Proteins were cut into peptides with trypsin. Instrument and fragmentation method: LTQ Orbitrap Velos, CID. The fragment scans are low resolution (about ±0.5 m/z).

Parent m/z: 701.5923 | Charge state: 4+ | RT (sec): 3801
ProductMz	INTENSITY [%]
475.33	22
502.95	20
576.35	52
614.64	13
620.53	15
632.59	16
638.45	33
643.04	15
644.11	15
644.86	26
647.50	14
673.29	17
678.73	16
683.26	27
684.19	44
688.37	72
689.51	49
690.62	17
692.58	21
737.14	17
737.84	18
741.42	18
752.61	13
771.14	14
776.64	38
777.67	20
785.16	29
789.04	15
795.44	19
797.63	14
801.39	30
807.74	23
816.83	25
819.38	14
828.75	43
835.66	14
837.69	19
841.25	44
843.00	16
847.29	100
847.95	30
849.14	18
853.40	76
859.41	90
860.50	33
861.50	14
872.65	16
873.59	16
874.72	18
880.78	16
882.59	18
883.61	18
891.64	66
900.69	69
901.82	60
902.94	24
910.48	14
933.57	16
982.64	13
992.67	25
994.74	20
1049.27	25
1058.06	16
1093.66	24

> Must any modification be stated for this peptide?
Negative.

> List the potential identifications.
DIGVDFATGGAGSSSSTTVTTDSITQSLK
Estimated probability: 0.99

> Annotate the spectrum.
847.29 [b19-H2O++]; 900.69 [y18++]; 891.64 [y8]; 576.35 [y5]; 828.75 [y16++]; 776.64 [y7]; 785.16 [y15++]; 992.67 [y9]; 1093.66 [y10]; 475.33 [y4]; 777.67 [y7 13C]; 741.42 [y14++]; 1058.06 [b23++]; 933.57 [b10]; 647.50 [b6 or y12++]

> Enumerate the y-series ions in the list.
y4, y5, y7, y8, y9, y10, y14, y15, y16 and y18.